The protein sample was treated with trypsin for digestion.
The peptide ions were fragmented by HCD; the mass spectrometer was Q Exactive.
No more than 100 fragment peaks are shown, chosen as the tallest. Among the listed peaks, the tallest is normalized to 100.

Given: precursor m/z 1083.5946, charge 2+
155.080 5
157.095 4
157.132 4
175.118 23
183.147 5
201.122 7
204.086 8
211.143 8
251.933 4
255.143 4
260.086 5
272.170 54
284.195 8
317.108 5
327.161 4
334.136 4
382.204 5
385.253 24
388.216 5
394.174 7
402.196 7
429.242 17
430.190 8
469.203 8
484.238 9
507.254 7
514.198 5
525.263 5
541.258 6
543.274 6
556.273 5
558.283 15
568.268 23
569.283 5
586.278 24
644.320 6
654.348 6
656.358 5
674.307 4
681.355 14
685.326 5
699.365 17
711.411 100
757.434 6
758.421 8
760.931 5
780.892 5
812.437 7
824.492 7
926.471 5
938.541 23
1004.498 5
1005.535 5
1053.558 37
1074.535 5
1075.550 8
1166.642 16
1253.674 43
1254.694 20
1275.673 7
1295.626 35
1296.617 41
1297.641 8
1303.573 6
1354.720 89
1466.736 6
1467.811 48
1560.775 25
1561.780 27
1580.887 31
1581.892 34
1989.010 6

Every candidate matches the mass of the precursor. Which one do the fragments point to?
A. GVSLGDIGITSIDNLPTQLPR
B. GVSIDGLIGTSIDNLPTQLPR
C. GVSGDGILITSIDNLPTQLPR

Select C (GVSGDGILITSIDNLPTQLPR). Matched b and y ions: 15 for A, 13 for B and 17 for C.

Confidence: 0.99
Marked peaks: b2 at 157.095, y1 at 175.118, int. LP-CO at 183.147, int. SI at 201.122, int. LP at 211.143, y2-NH3 at 255.143, int. SGD at 260.086, y2 at 272.170, int. GIL at 284.195, int. SGDG at 317.108, int. PTQ at 327.161, y3 at 385.253, int. SIDN at 430.190, a7 at 558.283, b7-H2O at 568.268, b7 at 586.278, b8-H2O at 681.355, b8 at 699.365, y6 at 711.411, b9 at 812.437, y7 at 824.492, y8 at 938.541, y19^2 at 1005.535, y9 at 1053.558, y10 at 1166.642, y11 at 1253.674, y12 at 1354.720, y13 at 1467.811, y14 at 1580.887, y14 iso1 at 1581.892